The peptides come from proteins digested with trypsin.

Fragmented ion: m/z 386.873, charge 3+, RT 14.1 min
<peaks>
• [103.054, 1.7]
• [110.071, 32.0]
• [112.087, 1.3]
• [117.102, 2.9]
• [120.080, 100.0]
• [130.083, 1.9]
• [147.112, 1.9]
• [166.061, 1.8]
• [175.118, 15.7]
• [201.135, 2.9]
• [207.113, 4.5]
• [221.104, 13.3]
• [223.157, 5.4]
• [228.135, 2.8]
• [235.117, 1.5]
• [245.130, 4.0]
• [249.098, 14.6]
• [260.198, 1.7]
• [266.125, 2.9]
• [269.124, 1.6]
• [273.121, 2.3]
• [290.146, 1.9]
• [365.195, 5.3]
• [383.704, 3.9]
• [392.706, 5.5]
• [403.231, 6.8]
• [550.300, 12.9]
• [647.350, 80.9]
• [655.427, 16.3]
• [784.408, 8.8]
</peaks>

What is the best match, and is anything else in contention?
FVQHPFLDR
Probability: 0.99

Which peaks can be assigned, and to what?
110.071 [immonium H], 112.087 [immonium R-17], 120.080 [immonium F], 175.118 [y1], 228.135 [internal VQ], 235.117 [internal HP], 245.130 [internal PF], 266.125 [internal QH], 273.121 [y2-17], 290.146 [y2], 365.195 [internal VQH], 383.704 [y6-18^2], 392.706 [y6^2], 403.231 [y3], 550.300 [y4], 647.350 [y5], 784.408 [y6]

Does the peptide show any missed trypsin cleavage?
No.

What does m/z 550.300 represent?
Peak at m/z 550.300, assigned y4: the last 4 residues (FLDR), charge 1+.

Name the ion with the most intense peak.
m/z 120.080 = immonium F; the immonium ion of phenylalanine.

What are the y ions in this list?
y1, y2, y3, y4, y5 and y6.